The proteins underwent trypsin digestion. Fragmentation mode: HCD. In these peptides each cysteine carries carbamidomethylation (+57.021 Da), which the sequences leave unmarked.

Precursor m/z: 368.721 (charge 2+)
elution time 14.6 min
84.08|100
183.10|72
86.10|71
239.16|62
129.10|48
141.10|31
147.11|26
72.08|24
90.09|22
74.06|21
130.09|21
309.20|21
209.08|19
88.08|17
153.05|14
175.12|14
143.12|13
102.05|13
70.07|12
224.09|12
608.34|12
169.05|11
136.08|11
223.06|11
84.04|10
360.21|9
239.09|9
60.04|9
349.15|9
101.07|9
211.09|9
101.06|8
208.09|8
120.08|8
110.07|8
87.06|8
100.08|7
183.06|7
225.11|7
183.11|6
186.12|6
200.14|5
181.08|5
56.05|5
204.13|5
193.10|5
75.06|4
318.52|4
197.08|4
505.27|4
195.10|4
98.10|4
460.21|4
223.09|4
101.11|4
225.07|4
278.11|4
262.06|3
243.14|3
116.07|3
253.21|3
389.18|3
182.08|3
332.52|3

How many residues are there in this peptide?
7 residues in total.

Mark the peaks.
[(147.11, "y1 +K"), (608.34, "y6"), (186.12, "b2 +KG"), (243.14, "b3 +G"), (129.10, "y1-18"), (130.09, "y1-17"), (389.18, "b4-17"), (195.10, "b4-17(2+)"), (460.21, "b5-17"), (101.11, "a1"), (360.21, "prec-17(2+)"), (84.08, "imm(K-17)"), (86.10, "imm(L/I)"), (136.08, "imm(Y)")]

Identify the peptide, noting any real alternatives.
1. KGGYAIK, highly likely, 85%
2. anything else, less likely, 15%

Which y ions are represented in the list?
y1 and y6.

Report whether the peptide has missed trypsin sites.
Number missed: 1, directly after K1.